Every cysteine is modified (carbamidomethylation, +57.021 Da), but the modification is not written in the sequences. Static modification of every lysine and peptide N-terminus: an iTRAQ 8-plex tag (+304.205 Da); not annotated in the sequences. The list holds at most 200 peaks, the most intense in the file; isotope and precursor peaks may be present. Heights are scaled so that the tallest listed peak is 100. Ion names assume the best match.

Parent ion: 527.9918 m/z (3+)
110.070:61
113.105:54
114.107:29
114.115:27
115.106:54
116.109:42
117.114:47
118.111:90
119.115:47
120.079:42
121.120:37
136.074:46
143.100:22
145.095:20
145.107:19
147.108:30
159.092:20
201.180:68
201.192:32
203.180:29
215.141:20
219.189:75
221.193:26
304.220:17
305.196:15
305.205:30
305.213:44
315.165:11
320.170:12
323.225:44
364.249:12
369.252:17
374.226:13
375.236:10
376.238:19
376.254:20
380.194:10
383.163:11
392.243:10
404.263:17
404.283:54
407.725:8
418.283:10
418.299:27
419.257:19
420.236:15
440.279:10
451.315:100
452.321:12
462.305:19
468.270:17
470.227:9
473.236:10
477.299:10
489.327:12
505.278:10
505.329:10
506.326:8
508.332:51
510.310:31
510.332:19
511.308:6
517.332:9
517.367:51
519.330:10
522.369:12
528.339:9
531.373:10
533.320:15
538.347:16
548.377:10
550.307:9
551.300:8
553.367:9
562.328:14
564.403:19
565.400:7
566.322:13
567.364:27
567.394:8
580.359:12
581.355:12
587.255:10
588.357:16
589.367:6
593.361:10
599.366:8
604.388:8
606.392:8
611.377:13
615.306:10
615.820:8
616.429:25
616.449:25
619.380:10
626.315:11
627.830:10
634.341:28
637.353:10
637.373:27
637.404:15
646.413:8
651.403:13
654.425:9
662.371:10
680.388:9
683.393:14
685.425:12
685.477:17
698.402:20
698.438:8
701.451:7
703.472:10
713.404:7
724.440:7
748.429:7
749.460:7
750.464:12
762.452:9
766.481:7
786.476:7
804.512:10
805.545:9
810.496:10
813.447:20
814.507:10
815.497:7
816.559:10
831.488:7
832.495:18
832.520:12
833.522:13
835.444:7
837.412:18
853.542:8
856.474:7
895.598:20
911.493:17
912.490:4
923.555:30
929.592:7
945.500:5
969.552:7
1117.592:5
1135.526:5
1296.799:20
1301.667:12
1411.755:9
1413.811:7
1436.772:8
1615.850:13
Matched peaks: 113.11 -> tag reporter; 114.11 -> tag reporter; 114.12 -> tag reporter; 115.11 -> tag reporter; 116.11 -> tag reporter; 117.11 -> tag reporter; 118.11 -> tag reporter; 119.12 -> tag reporter; 121.12 -> tag reporter; 305.21 -> whole tag; 404.28 -> b1; 451.32 -> y1; 452.32 -> y1 isotope; 508.33 -> y2; 517.37 -> b2; 616.43 -> b3; 619.38 -> y3-H2O; 637.37 -> y3; 703.47 -> b4; 750.46 -> y4; 804.51 -> a5; 814.51 -> b5-H2O; 832.52 -> b5
Leading candidate: VLVSELEGK
Est. probability: 99%
Calculated monoisotopic mass: 1580.9599 Da
Error: -4.0 ppm
Share of listed intensity explained: 31%
Backbone bonds with an ion: 8 of 8
Measured neutral mass: 1580.954 Da
Stretches of unproven order: none

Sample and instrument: The sample comes from Arachis hypogaea. Sample conditions: run type: fraction series; material: shell; extract: high-pH reversed-phase peptide fraction; itraq channels: mixed treatment conditions. The protein sample was treated with trypsin for digestion. Analysis was carried out on TripleTOF 5600.